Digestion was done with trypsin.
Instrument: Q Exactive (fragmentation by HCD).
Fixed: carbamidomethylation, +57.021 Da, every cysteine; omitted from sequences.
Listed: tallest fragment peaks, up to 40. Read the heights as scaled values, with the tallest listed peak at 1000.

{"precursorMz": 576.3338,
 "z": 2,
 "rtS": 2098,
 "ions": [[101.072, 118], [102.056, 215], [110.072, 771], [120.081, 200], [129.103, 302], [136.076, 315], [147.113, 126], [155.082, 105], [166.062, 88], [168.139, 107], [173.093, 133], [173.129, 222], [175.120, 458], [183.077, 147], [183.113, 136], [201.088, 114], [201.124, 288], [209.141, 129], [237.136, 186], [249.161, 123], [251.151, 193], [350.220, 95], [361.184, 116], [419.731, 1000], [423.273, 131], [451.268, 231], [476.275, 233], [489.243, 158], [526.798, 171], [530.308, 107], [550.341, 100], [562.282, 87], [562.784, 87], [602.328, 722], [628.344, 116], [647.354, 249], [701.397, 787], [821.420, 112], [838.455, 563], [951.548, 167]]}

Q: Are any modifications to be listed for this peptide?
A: Negative.

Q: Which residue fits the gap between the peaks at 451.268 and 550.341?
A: Between the peaks lies a gap of 99.073, matching valine (V), for which the residue mass is 99.068.

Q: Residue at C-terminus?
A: That is arginine (R).

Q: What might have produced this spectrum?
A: VTIHVLQGER [99%]

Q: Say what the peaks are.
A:
mz,ion
101.072,immonium Q
102.056,immonium E
110.072,immonium H
173.129,a2
175.120,y1
183.113,b2-H2O
201.124,b2
209.141,int HV-CO
237.136,int HV
251.151,int IH
350.220,int IHV
361.184,y3
419.731,y7^2
423.273,a4
451.268,b4
476.275,y8^2
489.243,y4
526.798,y9^2
550.341,b5
602.328,y5
701.397,y6
838.455,y7
951.548,y8

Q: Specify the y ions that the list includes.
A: y1, y3, y4, y5, y6, y7, y8 and y9.

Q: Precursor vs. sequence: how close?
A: Theoretical m/z 576.3302; mass error +6.2 ppm.

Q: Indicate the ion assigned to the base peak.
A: Assignment for m/z 419.731: y7^2, i.e. the last 7 residues (HVLQGER), charge 2+.